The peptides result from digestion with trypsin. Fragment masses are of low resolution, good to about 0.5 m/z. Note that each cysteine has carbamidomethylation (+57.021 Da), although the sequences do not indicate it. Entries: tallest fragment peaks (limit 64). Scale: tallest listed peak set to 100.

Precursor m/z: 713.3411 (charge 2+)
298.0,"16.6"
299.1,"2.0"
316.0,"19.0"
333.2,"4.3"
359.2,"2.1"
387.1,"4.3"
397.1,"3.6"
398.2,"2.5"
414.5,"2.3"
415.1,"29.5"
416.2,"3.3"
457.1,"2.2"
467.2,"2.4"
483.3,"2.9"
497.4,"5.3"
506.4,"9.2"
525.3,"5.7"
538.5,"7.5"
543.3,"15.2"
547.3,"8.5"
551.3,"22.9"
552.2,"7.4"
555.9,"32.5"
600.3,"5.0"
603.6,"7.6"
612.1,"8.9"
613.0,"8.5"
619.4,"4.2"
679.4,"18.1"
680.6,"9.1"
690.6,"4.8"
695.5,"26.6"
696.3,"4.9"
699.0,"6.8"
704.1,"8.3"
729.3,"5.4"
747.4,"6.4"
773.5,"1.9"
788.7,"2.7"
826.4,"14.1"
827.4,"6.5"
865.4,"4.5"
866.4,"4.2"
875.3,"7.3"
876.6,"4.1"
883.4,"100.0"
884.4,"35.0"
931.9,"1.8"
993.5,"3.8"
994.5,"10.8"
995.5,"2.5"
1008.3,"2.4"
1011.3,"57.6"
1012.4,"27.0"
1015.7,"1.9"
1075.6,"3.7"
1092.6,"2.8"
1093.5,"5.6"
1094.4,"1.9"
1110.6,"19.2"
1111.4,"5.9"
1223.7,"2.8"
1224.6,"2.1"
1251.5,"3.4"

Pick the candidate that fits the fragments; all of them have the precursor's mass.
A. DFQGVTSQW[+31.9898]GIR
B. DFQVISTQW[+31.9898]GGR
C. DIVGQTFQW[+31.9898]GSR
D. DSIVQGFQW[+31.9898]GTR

D, which is DSIVQGFQW[+31.9898]GTR. A count of matched b and y ions gives 2 for A, 3 for B, 2 for C and 19 for D.

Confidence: 90%
Peak annotations:
- y7, 883.4
- y8, 1011.3
- y7 13C, 884.4
- y9++, 555.9
- b4, 415.1
- y8 13C, 1012.4
- y4, 551.3
- y9, 1110.6
- b3, 316.0
- y5, 679.4
- b3-H2O, 298.0
- b5, 543.3
- y6, 826.4
- y8-NH3, 994.5
- y8++, 506.4
- prec-H2O++, 704.1
- y4 13C, 552.2
- b8, 875.3
- y6 13C, 827.4
- b7, 747.4
- y9 13C, 1111.4
- b5-H2O, 525.3
- b7-H2O, 729.3
- b6, 600.3
- y7-H2O, 865.4
- y3, 333.2
- y8-H2O, 993.5
- b9-H2O, 1075.6
- b4-H2O, 397.1
- b11, 1251.5
- b4 13C, 416.2
- y9-H2O, 1092.6
- y8-NH3 13C, 995.5